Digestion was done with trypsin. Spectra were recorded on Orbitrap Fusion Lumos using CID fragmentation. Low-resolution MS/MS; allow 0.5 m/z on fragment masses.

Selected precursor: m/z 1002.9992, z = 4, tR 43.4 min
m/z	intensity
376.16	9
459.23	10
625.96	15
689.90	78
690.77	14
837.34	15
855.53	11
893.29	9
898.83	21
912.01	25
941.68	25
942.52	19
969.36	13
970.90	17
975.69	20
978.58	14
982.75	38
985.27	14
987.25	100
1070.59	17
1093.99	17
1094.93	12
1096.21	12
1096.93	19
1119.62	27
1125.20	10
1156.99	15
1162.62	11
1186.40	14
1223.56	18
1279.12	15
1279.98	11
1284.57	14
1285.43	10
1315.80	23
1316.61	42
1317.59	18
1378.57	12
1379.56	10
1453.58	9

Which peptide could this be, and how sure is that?
#1 (tmt)-FRC(cam)PEALFQPSFLGMESC(cam)GIHETTFNSIM(ox)K(tmt) (almost certain, 99%)

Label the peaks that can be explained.
689.90 b9 2+, 1316.61 y21 2+, 912.01 b13 2+, 898.83 b21 3+, 975.69 b23 3+, 1070.59 b16 2+, 1093.99 y17 2+, 1279.12 b20 2+, 837.34 y5, 625.96 b8 2+, 1186.40 y8, 1096.21 b26 3+, 1378.57 b9, 855.53 b12 2+, 1379.56 b9 isotope, 1125.20 b27 3+, 1453.58 y23 2+ or b23-H2O 2+, 376.16 y1

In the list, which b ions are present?
b8, b9, b12, b13, b16, b20, b21, b23, b26 and b27.